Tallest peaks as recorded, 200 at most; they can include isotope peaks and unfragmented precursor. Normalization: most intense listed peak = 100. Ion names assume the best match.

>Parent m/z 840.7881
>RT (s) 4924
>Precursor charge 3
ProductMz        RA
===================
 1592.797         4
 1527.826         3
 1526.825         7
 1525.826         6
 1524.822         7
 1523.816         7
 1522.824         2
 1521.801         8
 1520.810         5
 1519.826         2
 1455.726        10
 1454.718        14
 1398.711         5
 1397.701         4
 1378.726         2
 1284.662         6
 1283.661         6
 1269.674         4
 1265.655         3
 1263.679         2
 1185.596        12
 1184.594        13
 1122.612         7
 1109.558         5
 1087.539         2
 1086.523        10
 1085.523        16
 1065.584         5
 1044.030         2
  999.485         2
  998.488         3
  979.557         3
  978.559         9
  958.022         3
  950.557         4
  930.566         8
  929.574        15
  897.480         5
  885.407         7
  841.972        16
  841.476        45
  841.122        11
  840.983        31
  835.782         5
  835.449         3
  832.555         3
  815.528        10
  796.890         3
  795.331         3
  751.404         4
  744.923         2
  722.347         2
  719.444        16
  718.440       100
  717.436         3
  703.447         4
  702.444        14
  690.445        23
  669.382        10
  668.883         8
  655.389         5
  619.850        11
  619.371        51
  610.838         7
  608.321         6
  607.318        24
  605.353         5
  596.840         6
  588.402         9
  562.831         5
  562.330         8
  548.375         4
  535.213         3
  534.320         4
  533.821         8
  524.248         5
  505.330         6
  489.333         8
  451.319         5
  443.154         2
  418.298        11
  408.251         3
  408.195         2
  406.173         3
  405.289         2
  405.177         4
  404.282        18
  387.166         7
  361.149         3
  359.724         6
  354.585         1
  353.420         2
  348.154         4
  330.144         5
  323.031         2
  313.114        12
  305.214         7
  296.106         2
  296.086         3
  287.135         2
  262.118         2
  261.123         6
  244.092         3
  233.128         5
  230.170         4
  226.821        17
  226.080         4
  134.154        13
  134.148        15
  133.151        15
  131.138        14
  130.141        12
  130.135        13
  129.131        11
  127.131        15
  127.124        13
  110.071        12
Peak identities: 607.318: y5+, 722.347: y6+, 885.407: y7+, 998.488: y8+, 1085.523: y9+, 1184.594: y10+, 1283.661: y11+, 1397.701: y12+, 1454.718: y13+, 418.298: b1+, 489.333: b2+, 588.402: b3+, 702.444: b4+, 815.528: b5+, 929.574: b6+, 533.821: b7++, 562.330: b8++, 668.883: b10++, 287.135: y2-NH3+, 1265.655: y11-H2O+, 610.838: b9-NH3++, 408.195: int. HGNV, 110.071: imm. H, 305.214: whole tag, 127.124: reporter, 127.131: reporter, 129.131: reporter, 130.135: reporter, 130.141: reporter, 131.138: reporter, 133.151: reporter, 134.148: reporter, 134.154: reporter, 534.320: b7++ M+1, 562.831: b8++ M+1, 608.321: y5+ M+1, 669.382: b10++ M+1, 703.447: b4+ M+1, 999.485: y8+ M+1, 1086.523: y9+ M+1, 1185.596: y10+ M+1, 1284.662: y11+ M+1, 1398.711: y12+ M+1, 1455.726: y13+ M+1
Putative IDs:
  (+304.21)-IAVNLNHGNVVSIYDFGVER | 0.99
Error: -1.3 ppm | Source protein: Pkn protein (pkn, Q6MIK7) | Location: 65-84 | Measured neutral mass: 2519.342 Da | Order not fixed by the main ion series: F16-R20

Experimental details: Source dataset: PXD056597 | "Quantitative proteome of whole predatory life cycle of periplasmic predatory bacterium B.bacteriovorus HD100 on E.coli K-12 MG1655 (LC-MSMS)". The sample analysed here came from Bdellovibrio bacteriovorus HD100. Recorded for this sample: strain: HD100 and K-12 MG1655; material: cell pellet; genotype: wild type; medium: Ca/HEPES buffer. Digested with trypsin. The mass spectrometer used for acquisition was Orbitrap Fusion Lumos.